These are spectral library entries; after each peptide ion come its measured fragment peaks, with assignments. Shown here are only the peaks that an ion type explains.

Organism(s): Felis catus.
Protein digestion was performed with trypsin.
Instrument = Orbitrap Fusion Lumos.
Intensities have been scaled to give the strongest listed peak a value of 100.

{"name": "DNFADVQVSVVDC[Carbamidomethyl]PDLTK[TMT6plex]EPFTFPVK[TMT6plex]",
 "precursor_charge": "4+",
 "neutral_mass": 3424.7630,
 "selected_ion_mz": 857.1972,
 "ions": [[120.08, 19, "F immonium"], [133.04, 9, "C(cam) immonium"], [169.13, 5, "int. PV-CO"], [187.11, 10, "int. VS"], [197.13, 6, "int. PV"], [213.05, 4, "b2-NH3"], [213.09, 6, "int. PD"], [217.13, 7, "int. PF-CO"], [228.13, 8, "int. VQ"], [230.08, 29, "b2"], [230.17, 31, "intact tag"], [245.13, 5, "int. PF"], [276.06, 7, "int. DC[Carbamidomethyl]"], [286.70, 21, "y3(2+)"], [315.17, 5, "int. QVS"], [334.14, 7, "int. FAD"], [343.16, 8, "int. DVQ"], [376.28, 58, "y1"], [377.14, 12, "b3"], [431.16, 6, "b4-NH3"], [475.34, 21, "y2"], [546.19, 8, "b5-NH3"], [563.21, 6, "b5"], [572.40, 100, "y3"], [588.35, 6, "int. TK[TMT6plex]E"], [645.25, 7, "b6-NH3"], [701.44, 7, "int. LTK[TMT6plex]E"], [719.46, 19, "y4"], [775.97, 7, "y9(2+)"], [790.34, 6, "b7"], [820.51, 13, "y5"], [826.49, 9, "y10(2+)"], [883.03, 15, "y11(2+)"], [913.52, 22, "int. PDLTK[TMT6plex]E"], [980.08, 5, "y13-H2O(2+)"], [989.08, 24, "y13(2+)"], [1064.63, 17, "y7"], [1069.08, 7, "y14(2+)"], [1126.60, 8, "y15(2+)"]]}
ID confidence: 0.99

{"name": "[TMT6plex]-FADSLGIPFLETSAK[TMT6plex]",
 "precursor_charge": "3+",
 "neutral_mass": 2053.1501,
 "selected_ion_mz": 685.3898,
 "ions": [[120.08, 5, "F immonium"], [183.15, 3, "int. IP-CO"], [211.14, 3, "int. IP"], [217.13, 24, "int. PF-CO"], [230.17, 25, "intact tag"], [245.13, 30, "int. PF"], [358.21, 10, "int. IPF"], [376.27, 49, "y1"], [377.24, 3, "b1"], [447.31, 27, "y2"], [487.25, 8, "int. PFLE"], [534.34, 26, "y3"], [552.32, 3, "y8-H2O(2+)"], [561.32, 3, "y8(2+)"], [563.30, 15, "b3"], [617.38, 3, "y4-H2O"], [635.39, 30, "y4"], [650.33, 16, "b4"], [735.42, 4, "a5"], [745.40, 4, "b5-H2O"], [763.42, 9, "b5"], [764.43, 29, "y5"], [820.44, 100, "b6"], [859.51, 4, "y6-H2O"], [877.51, 18, "y6"], [905.53, 20, "a7"], [915.51, 3, "b7-H2O"], [933.52, 55, "b7"], [1024.58, 6, "y7"], [1121.64, 11, "y8"], [1177.64, 6, "b9"]]}
ID confidence: 0.99

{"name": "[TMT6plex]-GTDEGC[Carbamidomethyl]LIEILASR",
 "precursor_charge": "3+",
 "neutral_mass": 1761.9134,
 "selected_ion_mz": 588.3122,
 "ions": [[102.05, 8, "E immonium"], [133.04, 16, "C(cam) immonium"], [158.09, 5, "y1-NH3"], [175.12, 24, "y1"], [230.17, 94, "intact tag"], [262.15, 8, "y2"], [316.16, 6, "y3-NH3"], [333.19, 30, "y3"], [356.22, 8, "int. LIE"], [388.24, 6, "b2"], [446.27, 32, "y4"], [503.26, 33, "b3"], [559.35, 44, "y5"], [632.31, 28, "b4"], [670.38, 12, "y6-H2O"], [688.40, 100, "y6"], [689.33, 39, "b5"], [801.48, 59, "y7"], [821.36, 28, "a6"], [849.36, 90, "b6"], [914.56, 11, "y8"], [934.44, 16, "a7"], [962.44, 55, "b7"], [1204.56, 10, "b9"]]}
ID confidence: 0.99